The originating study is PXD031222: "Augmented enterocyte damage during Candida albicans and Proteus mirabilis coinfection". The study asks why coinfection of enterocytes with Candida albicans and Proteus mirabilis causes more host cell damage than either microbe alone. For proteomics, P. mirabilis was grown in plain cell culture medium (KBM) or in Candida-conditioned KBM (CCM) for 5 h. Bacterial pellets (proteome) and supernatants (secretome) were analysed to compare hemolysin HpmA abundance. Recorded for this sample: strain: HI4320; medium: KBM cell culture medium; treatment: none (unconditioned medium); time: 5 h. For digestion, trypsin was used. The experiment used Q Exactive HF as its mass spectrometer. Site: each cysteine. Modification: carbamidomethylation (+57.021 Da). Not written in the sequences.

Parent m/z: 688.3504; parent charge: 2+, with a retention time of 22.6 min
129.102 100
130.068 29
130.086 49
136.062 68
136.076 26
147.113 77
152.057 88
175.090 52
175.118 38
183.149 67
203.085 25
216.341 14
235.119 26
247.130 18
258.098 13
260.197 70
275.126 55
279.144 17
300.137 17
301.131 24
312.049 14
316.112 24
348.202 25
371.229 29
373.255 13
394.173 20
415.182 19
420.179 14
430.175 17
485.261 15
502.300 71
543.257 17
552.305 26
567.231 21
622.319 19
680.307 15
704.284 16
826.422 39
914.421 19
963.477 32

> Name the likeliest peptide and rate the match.
MAPIHHHYELK
Est. probability: 99%

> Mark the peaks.
147.113 y1, 260.197 y2, 552.305 y4, 826.422 y6, 963.477 y7, 203.085 b2, 300.137 b3, 129.102 y1-H2O, 130.086 y1-NH3, 371.229 y3-H2O, 175.090 a2, 348.202 PIH internal, 430.175 HYE internal, 485.261 PIHH internal, 543.257 HYEL internal, 567.231 HHYE internal, 622.319 PIHHH internal, 136.076 Imm-Y

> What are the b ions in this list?
b2 and b3.

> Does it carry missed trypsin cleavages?
No.